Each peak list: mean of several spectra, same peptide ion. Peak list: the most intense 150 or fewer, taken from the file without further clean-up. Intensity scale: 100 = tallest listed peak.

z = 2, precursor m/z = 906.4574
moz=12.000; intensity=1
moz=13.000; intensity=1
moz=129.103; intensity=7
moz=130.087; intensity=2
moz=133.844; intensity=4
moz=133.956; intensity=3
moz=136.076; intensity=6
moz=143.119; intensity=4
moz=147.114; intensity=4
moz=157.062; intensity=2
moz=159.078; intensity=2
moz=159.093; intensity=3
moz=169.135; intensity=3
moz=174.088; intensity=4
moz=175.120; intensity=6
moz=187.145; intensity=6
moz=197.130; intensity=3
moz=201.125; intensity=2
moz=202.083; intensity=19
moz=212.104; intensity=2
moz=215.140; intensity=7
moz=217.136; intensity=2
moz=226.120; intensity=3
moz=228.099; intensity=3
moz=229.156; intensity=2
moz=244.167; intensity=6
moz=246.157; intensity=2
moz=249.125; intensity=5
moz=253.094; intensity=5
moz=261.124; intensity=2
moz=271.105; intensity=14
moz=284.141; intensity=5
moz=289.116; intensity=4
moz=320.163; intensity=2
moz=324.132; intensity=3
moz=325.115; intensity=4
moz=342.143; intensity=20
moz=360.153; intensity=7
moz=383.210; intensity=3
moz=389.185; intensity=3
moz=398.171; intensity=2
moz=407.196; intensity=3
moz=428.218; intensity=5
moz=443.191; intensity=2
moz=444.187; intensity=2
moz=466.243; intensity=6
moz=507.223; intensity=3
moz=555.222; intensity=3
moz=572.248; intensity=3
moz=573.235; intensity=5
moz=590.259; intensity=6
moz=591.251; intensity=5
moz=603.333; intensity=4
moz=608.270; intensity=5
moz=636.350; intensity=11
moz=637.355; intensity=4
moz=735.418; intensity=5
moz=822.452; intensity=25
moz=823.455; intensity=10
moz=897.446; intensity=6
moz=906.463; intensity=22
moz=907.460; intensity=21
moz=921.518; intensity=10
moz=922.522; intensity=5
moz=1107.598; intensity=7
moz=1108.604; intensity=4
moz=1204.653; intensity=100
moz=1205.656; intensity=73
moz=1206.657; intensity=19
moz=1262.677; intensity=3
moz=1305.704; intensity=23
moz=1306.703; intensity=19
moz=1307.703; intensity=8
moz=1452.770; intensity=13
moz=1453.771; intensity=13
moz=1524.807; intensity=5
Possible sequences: {"NSSAFTPWVSVGLGYAR": "secure"}
Molecular formula: C83H122N22O24; Theoretical neutral mass: 1810.9002 Da; Explained intensity: 77%; Bond coverage: 13 of 16
Fragment ions: 136.076 (imm. Y), 159.078 (internal-SA), 159.093 (imm. W), 174.088 (a2), 175.120 (y1), 202.083 (b2), 246.157 (y2), 249.125 (internal-FT), 261.124 (a3), 271.105 (b3-18), 284.141 (internal-PW), 289.116 (b3), 320.163 (internal-AFT), 342.143 (b4-18), 360.153 (b4), 383.210 (internal-PWV), 407.196 (internal-SAFT), 466.243 (y4), 507.223 (b5), 590.259 (b6-18), 608.270 (b6), 636.350 (y6), 637.355 (y6 iso1), 735.418 (y7), 822.452 (y8), 823.455 (y8 iso1), 906.463 (parent^2), 921.518 (y9), 922.522 (y9 iso1), 1107.598 (y10), 1108.604 (y10 iso1), 1204.653 (y11), 1205.656 (y11 iso1), 1206.657 (y11 iso2), 1305.704 (y12), 1306.703 (y12 iso1), 1307.703 (y12 iso2), 1452.770 (y13), 1453.771 (y13 iso1)

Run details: Sample species: Escherichia coli. Fragmentation method: HCD.